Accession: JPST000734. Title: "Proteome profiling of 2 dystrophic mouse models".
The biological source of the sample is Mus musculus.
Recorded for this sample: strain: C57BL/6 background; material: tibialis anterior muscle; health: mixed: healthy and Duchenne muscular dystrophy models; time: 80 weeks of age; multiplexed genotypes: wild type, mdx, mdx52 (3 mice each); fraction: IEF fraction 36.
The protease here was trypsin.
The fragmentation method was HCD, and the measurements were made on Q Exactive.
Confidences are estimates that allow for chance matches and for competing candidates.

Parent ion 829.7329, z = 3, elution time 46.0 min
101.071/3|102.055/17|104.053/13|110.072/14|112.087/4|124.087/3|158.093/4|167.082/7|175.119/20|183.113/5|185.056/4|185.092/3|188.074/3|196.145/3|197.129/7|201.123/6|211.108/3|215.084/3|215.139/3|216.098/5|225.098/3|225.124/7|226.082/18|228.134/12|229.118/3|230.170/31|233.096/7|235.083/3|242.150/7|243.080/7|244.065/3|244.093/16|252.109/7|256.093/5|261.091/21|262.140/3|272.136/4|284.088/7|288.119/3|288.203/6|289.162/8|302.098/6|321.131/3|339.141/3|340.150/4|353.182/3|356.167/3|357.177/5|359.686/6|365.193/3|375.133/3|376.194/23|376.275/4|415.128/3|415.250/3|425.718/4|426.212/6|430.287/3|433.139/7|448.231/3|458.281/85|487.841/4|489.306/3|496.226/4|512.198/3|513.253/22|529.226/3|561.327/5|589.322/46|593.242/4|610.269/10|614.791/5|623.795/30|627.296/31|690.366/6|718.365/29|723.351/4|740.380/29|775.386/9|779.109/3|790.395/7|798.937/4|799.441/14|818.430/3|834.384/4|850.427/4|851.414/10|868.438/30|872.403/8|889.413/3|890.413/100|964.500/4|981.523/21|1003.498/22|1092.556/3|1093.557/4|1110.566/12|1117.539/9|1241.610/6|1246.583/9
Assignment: (+229.16)-K(+100.02)MEGDLNEMEIQLNHSNR
ID confidence: 0.90
Elemental formula: C99[13C]4H168N29[15N]O37S2
Theoretical neutral mass: 2486.1733 Da
Matched intensity: 85%
Observed mass: 2486.177 Da
Assignments: 101.07 = imm. Q; 102.06 = imm. E; 104.05 = imm. M; 110.07 = imm. H; 112.09 = imm. R-NH3; 158.09 = y1-NH3+; 175.12 = y1+; 201.12 = DL-CO internal; 216.10 = NE-CO internal; 225.10 = HS internal; 226.08 = NE-H2O internal; 228.13 = LN internal; 229.12 = DL internal; 230.17 = cleaved tag; 233.10 = ME-CO internal; 242.15 = IQ internal; 243.08 = ME-H2O internal; 244.09 = NE internal; 252.11 = NH internal; 261.09 = ME internal; 272.14 = y2-NH3+; 284.09 = EGD-H2O internal; 289.16 = y2+; 302.10 = EGD internal; 321.13 = NHS-H2O internal; 339.14 = NHS internal; 357.18 = LNE internal; 359.69 = b3++; 365.19 = LNH internal; 375.13 = NEM internal; 376.19 = y3+; 425.72 = y7-H2O++; 426.21 = y7-NH3++; 430.29 = a1+; 433.14 = MEGD internal; 458.28 = b1+; 496.23 = y4-NH3+; 513.25 = y4+; 561.33 = a2+; 589.32 = b2+; 610.27 = y5-NH3+; 614.79 = b8-H2O++; 623.80 = b8++; 627.30 = y5+; 690.37 = a3+; 718.37 = b3+; 723.35 = y6-NH3+; 740.38 = y6+; 775.39 = b4+; 850.43 = y7-H2O+; 851.41 = y7-NH3+; 868.44 = y7+; 872.40 = b5-H2O+; 890.41 = b5+; 964.50 = y8-NH3+; 981.52 = y8+; 1003.50 = b6+; 1092.56 = y9-H2O+; 1093.56 = y9-H2O+ 13C; 1110.57 = y9+; 1117.54 = b7+; 1241.61 = y10+; 1246.58 = b8+